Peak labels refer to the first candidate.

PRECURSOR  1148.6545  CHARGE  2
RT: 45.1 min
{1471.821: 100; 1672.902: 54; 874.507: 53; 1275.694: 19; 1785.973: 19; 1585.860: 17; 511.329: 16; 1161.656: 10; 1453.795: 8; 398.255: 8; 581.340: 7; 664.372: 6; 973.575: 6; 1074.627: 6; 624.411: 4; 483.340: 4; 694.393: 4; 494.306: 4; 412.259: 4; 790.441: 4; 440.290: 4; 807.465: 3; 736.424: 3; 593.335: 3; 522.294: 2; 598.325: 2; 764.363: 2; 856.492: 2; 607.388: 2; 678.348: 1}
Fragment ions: [(522.29, "y4"), (593.34, "y5"), (664.37, "y6"), (874.51, "y8"), (973.58, "y9"), (1074.63, "y10"), (1161.66, "y11"), (581.34, "y11^2"), (1275.69, "y12"), (1471.82, "y14"), (736.42, "y14^2"), (1585.86, "y15"), (1672.90, "y16"), (1785.97, "y17"), (511.33, "b5"), (624.41, "b6"), (856.49, "y8-H2O"), (1453.80, "y14-H2O"), (494.31, "b5-NH3"), (607.39, "b6-NH3"), (807.47, "b8-H2O"), (440.29, "internal IVNL"), (598.33, "internal PVNSTV")]
Likeliest peptide: AIVNLISNPVNSTVPIAAEVFK - moderate; alternatively AIVNIISNPVNSTVPIAAEVFK - very weak
Mass alone cannot separate the I and L versions.
Precursor neutral mass: 2295.294 Da

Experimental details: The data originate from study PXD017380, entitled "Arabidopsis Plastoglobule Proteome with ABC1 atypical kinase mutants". This sample is of Arabidopsis thaliana origin. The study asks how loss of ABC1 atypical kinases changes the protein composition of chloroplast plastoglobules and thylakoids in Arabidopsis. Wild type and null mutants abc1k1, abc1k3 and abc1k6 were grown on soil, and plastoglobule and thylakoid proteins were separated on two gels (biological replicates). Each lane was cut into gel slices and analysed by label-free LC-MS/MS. The sample: strain: Col-0; time: 2.5 weeks growth; medium: soil, 16 hour photoperiod. The protein sample was treated with trypsin for digestion. MS/MS acquired on Q Exactive.